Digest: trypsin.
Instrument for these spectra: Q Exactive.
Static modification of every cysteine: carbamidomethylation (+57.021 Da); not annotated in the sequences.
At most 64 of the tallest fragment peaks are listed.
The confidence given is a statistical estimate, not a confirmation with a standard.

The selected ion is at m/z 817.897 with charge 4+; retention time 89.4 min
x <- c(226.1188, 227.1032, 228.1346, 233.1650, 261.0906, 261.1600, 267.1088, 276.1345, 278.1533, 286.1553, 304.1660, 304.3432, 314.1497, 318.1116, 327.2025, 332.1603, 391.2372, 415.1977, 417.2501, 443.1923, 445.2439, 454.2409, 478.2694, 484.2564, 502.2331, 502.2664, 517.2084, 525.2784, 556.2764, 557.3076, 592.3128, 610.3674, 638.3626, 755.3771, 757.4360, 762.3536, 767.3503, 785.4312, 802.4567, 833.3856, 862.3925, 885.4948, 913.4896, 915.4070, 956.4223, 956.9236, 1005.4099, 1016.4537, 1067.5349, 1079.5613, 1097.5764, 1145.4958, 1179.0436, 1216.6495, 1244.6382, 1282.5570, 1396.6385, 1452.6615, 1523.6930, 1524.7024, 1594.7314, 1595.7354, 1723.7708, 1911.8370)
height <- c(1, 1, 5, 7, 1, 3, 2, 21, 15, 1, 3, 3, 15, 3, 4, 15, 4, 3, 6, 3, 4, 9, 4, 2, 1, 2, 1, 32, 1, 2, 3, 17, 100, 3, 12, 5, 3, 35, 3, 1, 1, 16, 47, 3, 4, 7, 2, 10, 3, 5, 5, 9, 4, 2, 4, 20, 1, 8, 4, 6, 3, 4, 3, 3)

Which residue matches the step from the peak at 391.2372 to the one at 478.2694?
The distance between the peaks is 87.0322, which fits the residue mass of serine (S), 87.0320.

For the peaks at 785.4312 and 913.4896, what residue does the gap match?
The observed gap, 128.0584, agrees with the residue mass of glutamine (Q), 128.0586.

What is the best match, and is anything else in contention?
RAPEALFQPSFLGMEAAGIHETCYNSIMK (confidence 99%)

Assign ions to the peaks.
* 226.12 = int QP
* 227.10 = int PE
* 233.17 = int LF-CO
* 261.09 = int ME
* 261.16 = int LF
* 267.11 = int HE
* 276.13 = int FQ
* 278.15 = y2
* 314.15 = int PSF-H2O
* 318.11 = int GME
* 332.16 = int PSF
* 391.24 = y3
* 445.24 = int PSFL
* 454.24 = b4
* 478.27 = y4
* 502.27 = int PSFLG
* 525.28 = b5
* 592.31 = y5
* 610.37 = a6
* 638.36 = b6
* 755.38 = y6
* 757.44 = a7
* 762.35 = y13^2
* 785.43 = b7
* 862.39 = y15^2
* 885.49 = a8
* 913.49 = b8
* 915.41 = y7
* 956.42 = y17^2
* 956.92 = y17^2 M+1
* 1016.45 = y8
* 1079.56 = b10-H2O
* 1097.58 = b10
* 1145.50 = y9
* 1216.65 = a11
* 1244.64 = b11
* 1282.56 = y10
* 1452.66 = y12
* 1523.69 = y13
* 1524.70 = y13 M+1
* 1594.73 = y14
* 1595.74 = y14 M+1
* 1723.77 = y15
* 1911.84 = y17

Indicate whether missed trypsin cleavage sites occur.
1, located after R1.

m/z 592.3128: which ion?
m/z 592.3128 is y5: the last 5 residues (NSIMK), charge 1+.

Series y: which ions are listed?
y2, y3, y4, y5, y6, y7, y8, y9, y10, y12, y13, y14, y15 and y17.